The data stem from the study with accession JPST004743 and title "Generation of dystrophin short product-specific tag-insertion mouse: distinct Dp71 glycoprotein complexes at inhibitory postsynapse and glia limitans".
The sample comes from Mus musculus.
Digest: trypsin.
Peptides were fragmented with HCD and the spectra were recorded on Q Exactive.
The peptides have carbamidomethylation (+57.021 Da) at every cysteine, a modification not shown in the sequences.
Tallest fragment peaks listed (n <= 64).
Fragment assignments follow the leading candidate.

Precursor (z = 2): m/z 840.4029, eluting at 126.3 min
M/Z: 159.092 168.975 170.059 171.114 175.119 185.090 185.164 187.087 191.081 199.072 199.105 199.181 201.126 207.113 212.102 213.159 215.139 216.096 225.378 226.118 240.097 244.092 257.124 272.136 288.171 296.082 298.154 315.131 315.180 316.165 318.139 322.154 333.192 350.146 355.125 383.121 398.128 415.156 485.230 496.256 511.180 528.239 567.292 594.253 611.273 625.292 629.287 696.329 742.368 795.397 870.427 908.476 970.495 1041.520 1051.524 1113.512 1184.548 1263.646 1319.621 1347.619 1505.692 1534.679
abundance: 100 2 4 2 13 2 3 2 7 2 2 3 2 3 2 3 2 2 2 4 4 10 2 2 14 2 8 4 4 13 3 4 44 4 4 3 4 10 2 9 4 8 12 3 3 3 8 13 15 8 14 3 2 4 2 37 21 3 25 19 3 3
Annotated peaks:
y2 +WK	333.192
y3 +Y	496.256
y4 +A	567.292
y8	1051.524
b3 +(fo)-DRD	415.156
b4 +I	528.239
b5 +T	629.287
b6 +L	742.368
b7 +Q	870.427
b9 +QD	1113.512
b10 +A	1184.548
b11 +Y	1347.619
y2-H2O	315.180
y2-NH3	316.165
b3-NH3	398.128
b5-H2O	611.273
a2	272.136
a11	1319.621
int IT	215.139
int QD-CO	216.096
int QD	244.092
int QQ	257.124
int QDA	315.131
int YW-CO	322.154
int YW	350.146
W immonium	159.092
Likeliest peptide: (fo)-DRDITLQQDAYWK
Certainty: 70%